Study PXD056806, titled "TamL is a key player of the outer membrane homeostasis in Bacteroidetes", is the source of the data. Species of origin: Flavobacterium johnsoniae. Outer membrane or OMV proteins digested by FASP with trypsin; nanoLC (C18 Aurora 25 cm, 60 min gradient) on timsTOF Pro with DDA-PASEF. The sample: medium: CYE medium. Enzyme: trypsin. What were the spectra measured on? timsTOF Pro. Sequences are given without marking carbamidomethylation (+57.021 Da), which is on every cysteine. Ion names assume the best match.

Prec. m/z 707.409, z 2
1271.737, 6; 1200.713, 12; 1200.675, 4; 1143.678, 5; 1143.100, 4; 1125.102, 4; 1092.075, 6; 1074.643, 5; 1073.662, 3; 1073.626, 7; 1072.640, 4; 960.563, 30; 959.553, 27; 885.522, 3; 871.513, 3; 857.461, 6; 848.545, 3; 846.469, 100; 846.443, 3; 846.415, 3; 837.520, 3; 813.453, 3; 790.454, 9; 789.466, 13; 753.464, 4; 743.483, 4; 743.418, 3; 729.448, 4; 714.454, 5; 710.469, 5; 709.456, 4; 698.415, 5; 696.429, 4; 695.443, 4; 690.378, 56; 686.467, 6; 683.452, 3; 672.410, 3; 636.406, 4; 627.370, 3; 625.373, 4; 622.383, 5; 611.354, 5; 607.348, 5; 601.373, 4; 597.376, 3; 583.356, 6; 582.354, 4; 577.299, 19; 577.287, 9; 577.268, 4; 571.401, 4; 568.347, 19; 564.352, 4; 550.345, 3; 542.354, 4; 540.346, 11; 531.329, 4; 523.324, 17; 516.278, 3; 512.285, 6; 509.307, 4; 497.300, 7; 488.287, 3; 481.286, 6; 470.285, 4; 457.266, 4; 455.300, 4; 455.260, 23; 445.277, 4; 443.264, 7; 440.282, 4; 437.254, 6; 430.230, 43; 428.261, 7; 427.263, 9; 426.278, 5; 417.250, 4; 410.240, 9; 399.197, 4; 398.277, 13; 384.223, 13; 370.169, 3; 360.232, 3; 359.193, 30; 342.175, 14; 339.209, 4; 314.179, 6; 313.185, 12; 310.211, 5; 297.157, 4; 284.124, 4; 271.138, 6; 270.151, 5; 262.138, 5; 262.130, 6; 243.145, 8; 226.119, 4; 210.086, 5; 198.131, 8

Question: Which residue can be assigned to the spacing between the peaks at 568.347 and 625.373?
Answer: gap=57.026; residue=glycine (G); residue mass=57.021

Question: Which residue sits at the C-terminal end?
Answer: Lysine, i.e. K.

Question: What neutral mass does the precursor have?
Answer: It comes to 1412.803 Da, via (m/z − 1.00728) × 2.

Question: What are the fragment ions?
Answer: 846.469 is y8; 690.378 is y6; 430.230 is y4; 359.193 is y3; 960.563 is y9 isotope; 959.553 is y9; 455.260 is b6; 577.299 is y5; 568.347 is b7; 342.175 is b5; 789.466 is y7; 313.185 is internal-AGAL; 1200.713 is y12; 427.263 is a6; 243.145 is a4; 271.138 is b4; 1271.737 is y13; 437.254 is b6-H2O; 1143.678 is y11; 607.348 is b8-H2O; 698.415 is prec-H2O++; 262.138 is y2; 284.124 is internal-APD; 417.250 is internal-GVLF; 625.373 is b8; 1072.640 is y10; 627.370 is y13-H2O++; 837.520 is b10; 597.376 is a8; 550.345 is b7-H2O

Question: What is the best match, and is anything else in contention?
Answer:
#1 AAAGALLGVLFAPDK - 99%

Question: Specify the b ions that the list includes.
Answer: b4, b5, b6, b7, b8 and b10.